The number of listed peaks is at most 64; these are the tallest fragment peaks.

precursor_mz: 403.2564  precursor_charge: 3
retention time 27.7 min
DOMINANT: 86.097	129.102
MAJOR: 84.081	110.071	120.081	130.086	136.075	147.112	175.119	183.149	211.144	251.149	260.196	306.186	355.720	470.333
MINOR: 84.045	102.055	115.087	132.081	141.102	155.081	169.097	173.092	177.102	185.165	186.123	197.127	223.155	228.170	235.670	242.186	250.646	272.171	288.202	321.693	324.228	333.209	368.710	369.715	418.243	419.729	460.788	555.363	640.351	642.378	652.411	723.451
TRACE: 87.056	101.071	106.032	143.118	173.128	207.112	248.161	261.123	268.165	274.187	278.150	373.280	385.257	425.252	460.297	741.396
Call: HLKPYVPIIK - firm
PTMs: none
Formula: C60H98N14O12
Monoisotopic mass: 1206.7489 Da
Error: -1.2 ppm
Bond coverage: 5 of 9
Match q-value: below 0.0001
Protein's organism: Phaeodactylum tricornutum
Order taken from the database: H1-L2, K3-V6
Ions assigned: 147.112 = y1, 260.196 = y2, 373.280 = y3, 470.333 = y4, 235.670 = y4^2+, 251.149 = b2, 369.715 = b6^2+, 418.243 = b7^2+, 129.102 = y1-H2O, 130.086 = y1-NH3, 242.186 = y2-H2O, 223.155 = a2, 324.228 = int PII, 84.081 = Imm-K-NH3, 86.097 = Imm-L/I, 110.071 = Imm-H, 136.075 = Imm-Y

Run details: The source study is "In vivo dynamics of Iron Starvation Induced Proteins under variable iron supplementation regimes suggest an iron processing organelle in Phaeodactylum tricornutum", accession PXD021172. The sample is from Phaeodactylum tricornutum. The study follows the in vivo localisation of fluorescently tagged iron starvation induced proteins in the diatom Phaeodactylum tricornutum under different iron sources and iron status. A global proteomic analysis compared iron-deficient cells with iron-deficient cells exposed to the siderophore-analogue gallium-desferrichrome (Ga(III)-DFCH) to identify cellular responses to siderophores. The sample: material: cells. Proteins were subjected to digestion with trypsin. Instrument used: Q Exactive Plus.